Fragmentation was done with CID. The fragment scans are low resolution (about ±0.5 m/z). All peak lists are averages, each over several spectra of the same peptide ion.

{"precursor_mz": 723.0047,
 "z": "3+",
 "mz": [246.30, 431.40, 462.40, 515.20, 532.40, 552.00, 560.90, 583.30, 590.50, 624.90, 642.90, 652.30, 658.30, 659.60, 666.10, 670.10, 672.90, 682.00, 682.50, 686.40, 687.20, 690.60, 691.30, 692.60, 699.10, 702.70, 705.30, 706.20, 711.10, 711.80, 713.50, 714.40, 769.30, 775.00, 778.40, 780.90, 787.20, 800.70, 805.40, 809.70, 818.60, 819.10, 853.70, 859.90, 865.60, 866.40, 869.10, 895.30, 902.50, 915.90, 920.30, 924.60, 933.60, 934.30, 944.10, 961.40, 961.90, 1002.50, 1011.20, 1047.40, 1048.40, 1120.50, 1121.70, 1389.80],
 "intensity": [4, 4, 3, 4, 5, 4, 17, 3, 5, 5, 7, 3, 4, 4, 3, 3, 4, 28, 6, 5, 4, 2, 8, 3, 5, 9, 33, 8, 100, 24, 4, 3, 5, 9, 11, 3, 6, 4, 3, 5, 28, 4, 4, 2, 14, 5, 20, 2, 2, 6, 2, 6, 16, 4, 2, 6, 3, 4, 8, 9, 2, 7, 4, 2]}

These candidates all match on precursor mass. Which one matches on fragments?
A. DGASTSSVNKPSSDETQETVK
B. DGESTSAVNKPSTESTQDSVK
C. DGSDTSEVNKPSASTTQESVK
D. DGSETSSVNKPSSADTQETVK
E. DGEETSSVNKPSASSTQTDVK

Pick E, DGEETSSVNKPSASSTQTDVK.

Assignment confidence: 99%
Ions assigned: 560.90 = y11++, 624.90 = y12++, 682.00 = y13++, 691.30 = y6, 775.00 = y15++, 778.40 = y7, 787.20 = b8-H2O, 805.40 = b8, 818.60 = y16++, 869.10 = y17++, 933.60 = y18++, 961.40 = b19++, 1011.20 = b20++, 1047.40 = b10, 1048.40 = b10 M+1, 1120.50 = y11, 1121.70 = y11 M+1